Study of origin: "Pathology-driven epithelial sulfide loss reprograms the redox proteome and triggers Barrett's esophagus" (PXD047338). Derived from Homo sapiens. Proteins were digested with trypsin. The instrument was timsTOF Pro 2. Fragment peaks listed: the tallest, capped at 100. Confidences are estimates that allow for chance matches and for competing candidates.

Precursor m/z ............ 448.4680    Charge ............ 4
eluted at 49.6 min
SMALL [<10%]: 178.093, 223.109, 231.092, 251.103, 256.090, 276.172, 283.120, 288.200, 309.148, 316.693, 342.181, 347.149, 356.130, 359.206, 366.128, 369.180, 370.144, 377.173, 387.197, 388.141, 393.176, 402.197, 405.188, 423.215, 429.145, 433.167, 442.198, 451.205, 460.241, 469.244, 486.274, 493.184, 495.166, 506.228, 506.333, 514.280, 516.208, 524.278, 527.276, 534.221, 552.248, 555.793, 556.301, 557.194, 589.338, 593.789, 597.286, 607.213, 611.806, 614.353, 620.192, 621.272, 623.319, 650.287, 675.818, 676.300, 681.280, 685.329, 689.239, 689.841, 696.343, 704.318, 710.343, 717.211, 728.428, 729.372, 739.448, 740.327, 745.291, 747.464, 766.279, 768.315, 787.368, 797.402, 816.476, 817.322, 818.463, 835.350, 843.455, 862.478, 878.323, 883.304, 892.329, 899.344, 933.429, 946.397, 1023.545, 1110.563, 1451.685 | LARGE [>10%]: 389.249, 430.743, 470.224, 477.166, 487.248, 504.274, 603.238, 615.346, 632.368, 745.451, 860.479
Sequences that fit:
#1 FKM(ox)EESYDLKDTLR | almost certain
Modified residues: oxidation on M3; Formula: C78H123N19O27S; Theoretical neutral mass: 1789.8557 Da; Share of listed intensity explained: 60%; Measured neutral mass: 1789.843 Da
Annotated peaks: internal-SY (251.103); b2 (276.172); y2 (288.200); y5++ (316.693); b3-CH4SO (359.206); internal-SYD (366.128); y3 (389.249); b3-H2O (405.188); y7++ (430.743); y4-H2O (486.274); y4-NH3 (487.248); internal-ESYD (495.166); y4 (504.274); internal-KM(ox)EE (534.221); b4 (552.248); y9++ (555.793); y10-NH3++ (611.806); y5-H2O (614.353); y5-NH3 (615.346); y5 (632.368); y11-H2O++ (675.818); b5 (681.280); b6-CH4SO (704.318); y6-NH3 (728.428); a6 (740.327); y6 (745.451); b6 (768.315); y7-NH3 (843.455); y7 (860.479); y8 (1023.545); y9 (1110.563); y12-CH4SO (1451.685)